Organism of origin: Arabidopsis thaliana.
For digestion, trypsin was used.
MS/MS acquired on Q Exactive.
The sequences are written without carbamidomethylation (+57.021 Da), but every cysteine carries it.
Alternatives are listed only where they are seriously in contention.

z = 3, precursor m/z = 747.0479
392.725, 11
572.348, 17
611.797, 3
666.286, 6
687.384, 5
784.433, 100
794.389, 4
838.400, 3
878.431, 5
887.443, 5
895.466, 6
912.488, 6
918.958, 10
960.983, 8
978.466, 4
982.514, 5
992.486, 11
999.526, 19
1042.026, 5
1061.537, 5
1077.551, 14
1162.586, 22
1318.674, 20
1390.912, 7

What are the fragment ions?
572.348,y5
687.384,y6
784.433,y7
392.725,y7 2+
912.488,y8
999.526,y9
1162.586,y10
1318.674,y12
918.958,y16 2+
992.486,y17 2+
1042.026,y18 2+
978.466,b9
1077.551,b10
895.466,y8-NH3
982.514,y9-NH3
611.797,b11-H2O 2+

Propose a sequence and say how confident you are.
* GVVFNEM[+15.9949]KGVYSQPDNILGR (99%)

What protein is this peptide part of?
Presequence protease 1, chloroplastic/mitochondrial (PREP1, Q9LJL3), residues 257 to 276 (shared; other genes: 8).

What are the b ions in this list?
b9 and b10.